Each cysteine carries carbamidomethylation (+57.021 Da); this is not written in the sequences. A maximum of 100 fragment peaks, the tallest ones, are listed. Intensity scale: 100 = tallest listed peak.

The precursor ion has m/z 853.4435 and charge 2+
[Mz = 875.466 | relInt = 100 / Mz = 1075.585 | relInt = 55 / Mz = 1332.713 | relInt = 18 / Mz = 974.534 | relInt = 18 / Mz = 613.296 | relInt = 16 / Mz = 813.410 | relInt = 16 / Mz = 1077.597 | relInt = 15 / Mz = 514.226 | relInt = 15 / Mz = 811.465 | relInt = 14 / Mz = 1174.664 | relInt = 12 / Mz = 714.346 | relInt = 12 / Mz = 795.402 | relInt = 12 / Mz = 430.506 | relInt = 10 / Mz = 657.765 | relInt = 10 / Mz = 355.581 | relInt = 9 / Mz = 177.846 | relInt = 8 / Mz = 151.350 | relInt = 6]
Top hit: AASGSGTVTVPM(ox)QGTVVK (85%); or something unlisted (15%)
Modifications: oxidation on M12; Chemical formula: C71H124N20O26S; Calculated mass: 1704.8716 Da; Share of listed intensity explained: 80%; Bonds covered: 5 of 17; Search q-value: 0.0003; Taxon: Ferrimicrobium acidiphilum; Termini: one end was not made by the enzyme
Ions assigned:
y8	875.47
y9	974.53
y10	1075.59
y11	1174.66
y13	1332.71
y8-CH4SO	811.47
b7-H2O	514.23
b8-H2O	613.30
b9-H2O	714.35
b10-H2O	813.41

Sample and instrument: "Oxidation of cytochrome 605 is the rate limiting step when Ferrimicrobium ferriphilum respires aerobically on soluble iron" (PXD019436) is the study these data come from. The sample was prepared from Ferrimicrobium acidiphilum DSM 19497. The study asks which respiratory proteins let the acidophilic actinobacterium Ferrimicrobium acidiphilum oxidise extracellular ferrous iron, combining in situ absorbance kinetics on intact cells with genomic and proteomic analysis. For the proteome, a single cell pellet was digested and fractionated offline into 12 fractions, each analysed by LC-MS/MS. Sample conditions: strain: DSM 19497; material: cells. The digest was prepared with trypsin. Instrument and fragmentation method: Orbitrap Fusion, HCD.